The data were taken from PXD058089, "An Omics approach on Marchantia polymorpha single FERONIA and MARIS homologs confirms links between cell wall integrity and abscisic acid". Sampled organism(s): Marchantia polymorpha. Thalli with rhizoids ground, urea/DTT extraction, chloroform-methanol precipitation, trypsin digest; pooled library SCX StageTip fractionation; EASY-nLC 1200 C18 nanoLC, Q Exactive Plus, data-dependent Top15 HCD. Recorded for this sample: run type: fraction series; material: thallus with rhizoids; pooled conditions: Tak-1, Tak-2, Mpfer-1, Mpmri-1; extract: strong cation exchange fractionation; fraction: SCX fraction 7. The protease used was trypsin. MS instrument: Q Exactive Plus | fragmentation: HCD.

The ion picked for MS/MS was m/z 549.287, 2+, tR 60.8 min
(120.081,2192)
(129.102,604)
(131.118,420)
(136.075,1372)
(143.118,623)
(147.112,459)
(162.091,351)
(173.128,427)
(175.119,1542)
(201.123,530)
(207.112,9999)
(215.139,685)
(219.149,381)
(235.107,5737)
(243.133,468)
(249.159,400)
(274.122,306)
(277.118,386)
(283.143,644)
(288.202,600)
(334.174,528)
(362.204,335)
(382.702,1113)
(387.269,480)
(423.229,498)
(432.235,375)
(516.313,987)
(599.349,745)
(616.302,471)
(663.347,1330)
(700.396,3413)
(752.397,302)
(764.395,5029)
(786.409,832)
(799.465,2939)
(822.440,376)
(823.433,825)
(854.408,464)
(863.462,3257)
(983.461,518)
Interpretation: SFVTM[+15.9949]EVIR (0.99)
PTMs: oxidation on M5; Chemical formula: C48H80N12O15S; Calculated monoisotopic mass: 1096.5587 Da; Share of listed intensity explained: 79%; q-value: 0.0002
Ions assigned:
207.11  a2+
235.11  b2+
764.40  y6+
700.40  y6-CH4SO+
863.46  y7+
799.47  y7-CH4SO+
120.08  imm F
175.12  y1+
663.35  y5+
382.70  y6++
516.31  y4+
599.35  y5-CH4SO+
288.20  y2+
201.12  VT internal
334.17  b3+
423.23  y7-H2O++
387.27  y3+
173.13  VT-CO internal
432.24  y7++